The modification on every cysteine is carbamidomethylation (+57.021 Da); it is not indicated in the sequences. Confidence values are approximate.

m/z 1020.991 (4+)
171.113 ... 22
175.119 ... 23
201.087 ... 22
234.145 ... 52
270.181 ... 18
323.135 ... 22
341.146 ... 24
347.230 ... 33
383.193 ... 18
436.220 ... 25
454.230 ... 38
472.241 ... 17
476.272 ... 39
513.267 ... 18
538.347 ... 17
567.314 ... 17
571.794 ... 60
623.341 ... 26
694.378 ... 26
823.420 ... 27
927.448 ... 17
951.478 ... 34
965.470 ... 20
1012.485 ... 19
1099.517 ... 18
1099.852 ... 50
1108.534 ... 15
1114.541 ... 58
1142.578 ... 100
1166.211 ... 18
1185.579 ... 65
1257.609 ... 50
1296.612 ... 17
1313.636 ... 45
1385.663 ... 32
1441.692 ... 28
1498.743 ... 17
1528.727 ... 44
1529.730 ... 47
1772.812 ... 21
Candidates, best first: {"EAASLLEAGEERPGEQAQGTQSQGSALQDPECFAHLLR": "probable, 90%"}
Modified residues: only the fixed ones
Formula: C170H270N52O63S
Calculated mass: 4079.9243 Da
Share of listed intensity explained: 40%
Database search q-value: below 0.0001
Source protein: Menin (Men1, A0A9J7K6N4)
Position in protein: 404-441
Taxon: Cricetulus griseus
Order taken from the database: E1-A2, A3-L5, E7-A8, G9-A26, P30-A34, H35-L37
Matched peaks: 175.119 -> y1+, 538.347 -> y4+, 1142.578 -> y9+, 571.794 -> y9++, 1257.609 -> y10+, 1385.663 -> y11+, 1498.743 -> y12+, 1099.517 -> y30+++, 1166.211 -> y32+++, 201.087 -> b2+, 472.241 -> b5+, 341.146 -> b4-H2O+, 454.230 -> b5-H2O+, 567.314 -> b6-H2O+, 1099.852 -> y30+++ M+1
Likely co-fragmented peptide: GIVDQSQQAYQEAFEISK/2 at m/z 1021.00, with 171.113 -> b2+, 234.145 -> y2+, 270.181 -> b3+, 347.230 -> y3+, 476.272 -> y4+, 513.267 -> b5+, 623.341 -> y5+, 694.378 -> y6+, 823.420 -> y7+, 927.448 -> b9+, 951.478 -> y8+, 1114.541 -> y9+, 1185.579 -> y10+, 1313.636 -> y11+, 1441.692 -> y12+, 1528.727 -> y13+

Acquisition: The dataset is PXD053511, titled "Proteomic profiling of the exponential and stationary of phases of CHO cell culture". Material from Cricetulus griseus was analysed. Sample conditions: strain: CHO-K1GS (non-antibody producing); material: cell pellet; medium: CD FortiCHO with 4 mM L-glutamine; treatment: cycloheximide before harvest; dose: 100 µg/ml for 5 min; time: 96 h (exponential phase). Proteolysis: trypsin. Instrument used: Orbitrap Eclipse. Fragmentation used: HCD.